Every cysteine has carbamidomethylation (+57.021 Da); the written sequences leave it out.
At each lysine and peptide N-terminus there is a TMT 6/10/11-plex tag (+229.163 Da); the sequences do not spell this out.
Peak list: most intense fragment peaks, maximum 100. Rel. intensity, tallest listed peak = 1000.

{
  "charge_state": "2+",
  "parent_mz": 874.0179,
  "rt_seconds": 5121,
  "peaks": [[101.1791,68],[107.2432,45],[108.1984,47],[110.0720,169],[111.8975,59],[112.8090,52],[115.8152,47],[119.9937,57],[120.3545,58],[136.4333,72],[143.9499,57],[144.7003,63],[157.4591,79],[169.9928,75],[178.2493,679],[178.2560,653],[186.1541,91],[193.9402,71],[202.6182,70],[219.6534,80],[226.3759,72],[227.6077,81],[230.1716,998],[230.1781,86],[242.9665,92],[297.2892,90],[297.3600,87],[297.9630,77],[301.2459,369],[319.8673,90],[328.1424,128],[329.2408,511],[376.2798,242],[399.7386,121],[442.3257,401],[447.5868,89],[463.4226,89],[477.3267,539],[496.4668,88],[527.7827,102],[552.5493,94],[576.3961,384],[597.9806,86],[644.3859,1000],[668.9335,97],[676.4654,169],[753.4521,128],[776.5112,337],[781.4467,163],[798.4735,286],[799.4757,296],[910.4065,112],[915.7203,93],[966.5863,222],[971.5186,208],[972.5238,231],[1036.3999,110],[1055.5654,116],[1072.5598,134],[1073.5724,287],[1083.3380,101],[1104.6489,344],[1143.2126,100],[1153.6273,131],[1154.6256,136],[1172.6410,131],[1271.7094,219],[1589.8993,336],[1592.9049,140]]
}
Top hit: VLSDHW[+3.9949]TVVTK (0.90)
Calculated mass: 1746.0082 Da
Precursor error: +7.5 ppm
Intensity explained: 49%
Backbone bonds with an ion: 9 of 10
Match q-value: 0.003
From protein: Methionine aminopeptidase (map, B8G1Y8)
Neutral mass: 1746.021 Da
Ions assigned:
  110.0720 immonium H
  230.1716 whole tag
  301.2459 a1
  329.2408 b1
  376.2798 y1
  442.3257 b2
  477.3267 y2
  527.7827 b7-H2O^2
  576.3961 y3
  644.3859 b4
  753.4521 a5
  776.5112 y5
  781.4467 b5
  966.5863 y6
  971.5186 b6
  972.5238 b6+i
  1072.5598 b7
  1153.6273 b8-H2O
  1154.6256 b8-H2O+i

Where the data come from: Derived from Desulfitobacterium hafniense DCB-2. The sample: strain: DCB-2; material: cells; extract: OFF-Gel peptide fraction; fraction: 09. Protease for the digest: trypsin. The instrument in this experiment was Orbitrap Fusion Lumos; ions were fragmented by HCD.